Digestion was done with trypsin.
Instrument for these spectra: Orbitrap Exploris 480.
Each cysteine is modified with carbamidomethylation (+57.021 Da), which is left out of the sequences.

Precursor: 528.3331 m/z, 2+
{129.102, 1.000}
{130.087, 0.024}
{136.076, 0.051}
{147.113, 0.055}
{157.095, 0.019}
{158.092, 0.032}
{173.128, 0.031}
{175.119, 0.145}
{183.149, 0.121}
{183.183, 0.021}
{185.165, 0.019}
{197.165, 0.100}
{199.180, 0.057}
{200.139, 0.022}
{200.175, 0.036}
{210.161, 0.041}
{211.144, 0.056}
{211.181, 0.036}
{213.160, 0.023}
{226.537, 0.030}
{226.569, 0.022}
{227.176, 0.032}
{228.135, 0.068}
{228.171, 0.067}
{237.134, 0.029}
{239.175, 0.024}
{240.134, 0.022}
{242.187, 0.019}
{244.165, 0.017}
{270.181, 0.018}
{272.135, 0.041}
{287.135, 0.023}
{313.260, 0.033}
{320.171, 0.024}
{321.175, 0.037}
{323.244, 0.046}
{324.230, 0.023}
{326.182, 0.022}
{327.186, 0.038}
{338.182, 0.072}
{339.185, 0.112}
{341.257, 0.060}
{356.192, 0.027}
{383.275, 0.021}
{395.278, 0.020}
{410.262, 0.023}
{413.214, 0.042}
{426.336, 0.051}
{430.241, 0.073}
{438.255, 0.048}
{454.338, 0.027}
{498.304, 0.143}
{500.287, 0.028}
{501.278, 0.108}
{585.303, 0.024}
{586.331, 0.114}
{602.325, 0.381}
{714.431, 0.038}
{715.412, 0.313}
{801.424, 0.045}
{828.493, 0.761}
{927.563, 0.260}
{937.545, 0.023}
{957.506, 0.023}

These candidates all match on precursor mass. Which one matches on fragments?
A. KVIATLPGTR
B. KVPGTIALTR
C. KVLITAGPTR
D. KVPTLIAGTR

KVLITAGPTR, option C. b and y ions with a match: 7 for A, 4 for B, 10 for C and 5 for D.

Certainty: 99%
Fragment assignments: 828.493 is y8 | 602.325 is y6 | 715.412 is y7 | 927.563 is y9 | 175.119 is y1 | 501.278 is y5 | 430.241 is y4 | 228.171 is b2 | 341.257 is b3 | 199.180 is int. LI-CO | 211.144 is b2-NH3 | 323.244 is b3-H2O | 413.214 is y4-NH3 | 210.161 is b2-H2O | 200.175 is a2 | 313.260 is a3 | 227.176 is int. LI | 158.092 is y1-NH3 | 356.192 is y3-NH3 | 454.338 is b4 | 585.303 is y6-NH3 | 324.230 is b3-NH3 | 213.160 is int. VL | 185.165 is int. VL-CO